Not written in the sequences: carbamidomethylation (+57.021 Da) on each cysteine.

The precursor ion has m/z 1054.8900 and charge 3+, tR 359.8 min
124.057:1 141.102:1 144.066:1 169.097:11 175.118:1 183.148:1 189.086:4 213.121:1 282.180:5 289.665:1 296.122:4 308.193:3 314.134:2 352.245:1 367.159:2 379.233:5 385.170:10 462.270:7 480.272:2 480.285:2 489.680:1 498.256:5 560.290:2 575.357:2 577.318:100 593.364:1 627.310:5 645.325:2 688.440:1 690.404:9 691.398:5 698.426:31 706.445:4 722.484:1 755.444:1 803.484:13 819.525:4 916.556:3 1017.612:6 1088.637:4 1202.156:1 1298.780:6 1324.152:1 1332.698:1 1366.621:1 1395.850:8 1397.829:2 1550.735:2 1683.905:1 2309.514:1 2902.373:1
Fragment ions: [(141.102, "PA-CO internal"), (169.097, "PA internal"), (175.118, "y1"), (189.086, "a2"), (282.180, "PAL internal"), (296.122, "b3-H2O"), (314.134, "b3"), (367.159, "b4-H2O"), (379.233, "PPLA internal"), (385.170, "b4"), (480.272, "y4"), (498.256, "b5"), (560.290, "y5-NH3"), (577.318, "y5"), (593.364, "PPLATI internal"), (627.310, "b6-H2O"), (645.325, "b6"), (690.404, "y6"), (698.426, "y13++"), (755.444, "y14++"), (803.484, "y7"), (916.556, "y8"), (1017.612, "y9"), (1088.637, "y10"), (1202.156, "y22++"), (1298.780, "y12"), (1332.698, "y24++"), (1395.850, "y13")]
First choice: DTPALFNFTTQELSSNPPLATILIPPHAR as its M+1 isotope
Match confidence: highly likely, 90%
Mods: none; Chemical formula: C144H225N37O43; Monoisotopic mass: 3160.6557 Da; Bond coverage: 16 of 28; Protein match: Glycogen synthase kinase-3 beta (GSK3B, P49841); Position in protein: 355-383; Neutral mass: 3161.648 Da (M+1 peak)

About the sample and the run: The sample under study is from Homo sapiens. The sample: extract: multidrug inhibitor bead kinase enrichment; method: 2 m monolithic silica-C18 column, Q Exactive. Protease for the digest: trypsin. Peptide fragmentation: HCD.